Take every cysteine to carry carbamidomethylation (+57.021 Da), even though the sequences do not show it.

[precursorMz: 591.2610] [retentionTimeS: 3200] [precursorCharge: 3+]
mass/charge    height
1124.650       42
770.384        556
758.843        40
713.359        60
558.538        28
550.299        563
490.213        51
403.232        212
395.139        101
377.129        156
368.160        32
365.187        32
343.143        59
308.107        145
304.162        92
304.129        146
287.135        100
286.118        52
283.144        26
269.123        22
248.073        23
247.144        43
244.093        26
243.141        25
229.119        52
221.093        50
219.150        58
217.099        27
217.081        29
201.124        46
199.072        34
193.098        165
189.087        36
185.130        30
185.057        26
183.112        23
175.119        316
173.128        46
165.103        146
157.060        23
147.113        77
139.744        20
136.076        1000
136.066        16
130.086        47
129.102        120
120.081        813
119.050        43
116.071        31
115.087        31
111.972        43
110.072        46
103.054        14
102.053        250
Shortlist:
#1 FCSIYDSEGYFVER - secure, 99%
Modified residues: only the fixed ones | Calculated mass: 1770.7559 Da | Precursor mass error: +3.0 ppm | Matched intensity: 76% | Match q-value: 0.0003 | Measured neutral mass: 1770.761 Da
Ion assignments:
mz,ion
120.081,Imm-F
136.076,Imm-Y
173.128,SI-CO internal
175.119,y1
183.112,SI-H2O internal
189.087,SE-CO internal
193.098,GY-CO internal
199.072,SE-H2O internal
201.124,SI internal
217.081,SE internal
219.150,FV-CO internal
221.093,GY internal
229.119,VE internal
247.144,FV internal
287.135,y2-NH3
304.162,y2
308.107,b2
368.160,GYF internal
377.129,b3-H2O
395.139,b3
403.232,y3
490.213,b4-H2O
550.299,y4
713.359,y5
770.384,y6

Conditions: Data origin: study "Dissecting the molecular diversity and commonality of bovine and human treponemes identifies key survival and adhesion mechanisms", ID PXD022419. Recorded for this sample: organism: Treponema pedis; material: cell pellet. Digestion of the proteins employed trypsin. The peptides were measured on Q Exactive.